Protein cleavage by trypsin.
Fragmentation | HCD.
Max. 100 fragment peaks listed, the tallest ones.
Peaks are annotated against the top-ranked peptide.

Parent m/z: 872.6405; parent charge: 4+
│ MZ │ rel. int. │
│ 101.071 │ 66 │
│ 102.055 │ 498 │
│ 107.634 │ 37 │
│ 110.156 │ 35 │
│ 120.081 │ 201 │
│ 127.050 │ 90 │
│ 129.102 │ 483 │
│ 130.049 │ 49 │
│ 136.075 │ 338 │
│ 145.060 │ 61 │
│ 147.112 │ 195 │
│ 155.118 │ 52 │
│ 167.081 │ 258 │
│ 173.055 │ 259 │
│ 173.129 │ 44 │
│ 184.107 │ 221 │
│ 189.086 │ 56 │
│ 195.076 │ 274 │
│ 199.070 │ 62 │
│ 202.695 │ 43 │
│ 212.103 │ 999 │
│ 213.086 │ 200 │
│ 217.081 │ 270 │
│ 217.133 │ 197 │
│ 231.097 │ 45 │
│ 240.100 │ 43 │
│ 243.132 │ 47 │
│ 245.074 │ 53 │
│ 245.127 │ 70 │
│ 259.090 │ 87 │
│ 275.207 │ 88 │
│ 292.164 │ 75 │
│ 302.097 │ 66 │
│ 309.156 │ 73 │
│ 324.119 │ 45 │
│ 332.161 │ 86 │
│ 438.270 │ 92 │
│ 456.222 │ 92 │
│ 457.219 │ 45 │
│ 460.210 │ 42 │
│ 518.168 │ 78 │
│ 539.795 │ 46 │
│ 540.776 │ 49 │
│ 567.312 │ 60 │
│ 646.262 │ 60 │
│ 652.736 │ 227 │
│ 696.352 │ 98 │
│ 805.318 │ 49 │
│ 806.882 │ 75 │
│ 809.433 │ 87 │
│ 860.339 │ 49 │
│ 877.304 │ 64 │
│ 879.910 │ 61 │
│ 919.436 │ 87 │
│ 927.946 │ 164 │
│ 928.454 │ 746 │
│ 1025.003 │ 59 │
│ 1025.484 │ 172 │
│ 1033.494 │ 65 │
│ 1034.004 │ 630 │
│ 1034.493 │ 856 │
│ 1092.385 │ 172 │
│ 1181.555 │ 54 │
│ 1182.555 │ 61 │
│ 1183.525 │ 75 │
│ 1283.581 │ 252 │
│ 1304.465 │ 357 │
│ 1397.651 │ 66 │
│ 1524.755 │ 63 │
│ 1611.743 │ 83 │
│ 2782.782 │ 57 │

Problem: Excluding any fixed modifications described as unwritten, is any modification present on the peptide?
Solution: Yes. Mods: deamidation on Q23.

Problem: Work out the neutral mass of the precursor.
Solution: First m/z − 1.00728, then × 4: 3486.533 Da.

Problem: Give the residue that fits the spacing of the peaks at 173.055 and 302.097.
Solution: The spacing of 129.042 matches glutamate (E), whose residue mass is 129.043.

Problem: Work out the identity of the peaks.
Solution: 147.11 = y_1, 275.21 = y_2, 438.27 = y_3, 567.31 = y_4, 696.35 = y_5, 809.43 = y_6, 1182.56 = y_9, 1283.58 = y_10, 1524.76 = y_12, 1611.74 = y_13, 879.91 = y_14++, 928.45 = y_15++, 1034.00 = y_17++, 173.06 = b_2, 302.10 = b_3, 518.17 = b_5, 646.26 = b_6, 1092.39 = b_10, 129.10 = y_1-H2O, 919.44 = y_15-H2O++, 1025.00 = y_17-H2O++, 1025.48 = y_17-NH3++, 1304.47 = b_12-H2O, 652.74 = b_12-H2O++, 145.06 = a_2, 184.11 = internal PN-CO, 189.09 = internal DT-CO, 199.07 = internal DT-H2O, 212.10 = internal PN, 213.09 = internal ET-H2O, 217.08 = internal DT, 217.13 = internal PF-CO, 231.10 = internal ET, 243.13 = internal EL, 245.07 = internal DE, 245.13 = internal PF, 259.09 = internal EE, 292.16 = internal YK, 309.16 = internal PNP, 332.16 = internal PFS, 456.22 = internal PNPF, 101.07 = immonium Q, 102.06 = immonium E, 120.08 = immonium F, 136.08 = immonium Y

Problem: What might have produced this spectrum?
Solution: GDEDTKDDSEETVPNPFSQLTDQ[+0.9840]ELEEYKK
P(correct): 90%
Also possible: GDEDTKDDSEETVPNPFSQ[+0.9840]LTDQELEEYKK, probability 5%

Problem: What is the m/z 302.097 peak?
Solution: The ion at m/z 302.097 is b_3, corresponding to the first 3 residues (GDE), charge 1+.

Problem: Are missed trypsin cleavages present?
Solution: 2 skipped, after K6 and K29.

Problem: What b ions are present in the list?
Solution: b2, b3, b5, b6 and b10.